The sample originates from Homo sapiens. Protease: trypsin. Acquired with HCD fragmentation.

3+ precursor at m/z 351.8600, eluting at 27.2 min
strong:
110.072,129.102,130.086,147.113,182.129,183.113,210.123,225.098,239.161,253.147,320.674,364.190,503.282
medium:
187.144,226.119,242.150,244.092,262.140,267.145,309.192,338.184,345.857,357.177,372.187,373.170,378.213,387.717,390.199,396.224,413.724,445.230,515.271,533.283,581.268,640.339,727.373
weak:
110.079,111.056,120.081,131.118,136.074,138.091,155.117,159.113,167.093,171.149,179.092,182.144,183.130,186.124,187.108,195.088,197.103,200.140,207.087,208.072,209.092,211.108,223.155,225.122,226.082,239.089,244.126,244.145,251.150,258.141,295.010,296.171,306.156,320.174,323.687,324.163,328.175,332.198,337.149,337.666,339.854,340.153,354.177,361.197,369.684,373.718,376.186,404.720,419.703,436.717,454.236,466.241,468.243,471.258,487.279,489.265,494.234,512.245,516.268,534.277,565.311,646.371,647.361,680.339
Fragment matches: y1 +K = 147.113; y2 +D = 262.140; y3 +Q = 390.199; y4 +L = 503.282; y5 +H = 640.339; y5++ = 320.674; y6 +S = 727.373; y6++ = 364.190; y7++ +V = 413.724; b8++ = 454.236; y1-H2O = 129.102; y1-NH3 = 130.086; y2-H2O = 244.126; y3-H2O = 372.187; y3-NH3 = 373.170; y7-H2O++ = 404.720; b2-H2O = 210.123; b2-NH3 = 211.108; b3-H2O = 309.192; b4-H2O = 396.224; b5-H2O = 533.283; b5-H2O++ = 267.145; b6-H2O = 646.371; b6-H2O++ = 323.687; b7-H2O++ = 387.717; b8-H2O++ = 445.230; a2 = 200.140; precursor-H2O+++ = 345.857; int. VS-CO = 159.113; int. VS = 187.108; int. SH-CO = 197.103; int. SH-H2O = 207.087; int. HL-CO = 223.155; int. SH = 225.098; int. LQ = 242.150; int. QD = 244.092; int. HL = 251.150; int. SHL-H2O = 320.174; int. SHL = 338.184; int. LQD = 357.177; int. SHLQ = 466.241; int. HLQD = 494.234; immonium H = 110.072
Proposed peptide: QVVSHLQDK [0.99]
PTMs: none
Molecular formula: C45H76N14O15
Theoretical neutral mass: 1052.5615 Da
Error: -3.1 ppm
Bonds covered: 7 of 8
Organism: Homo sapiens
Precursor neutral mass: 1052.558 Da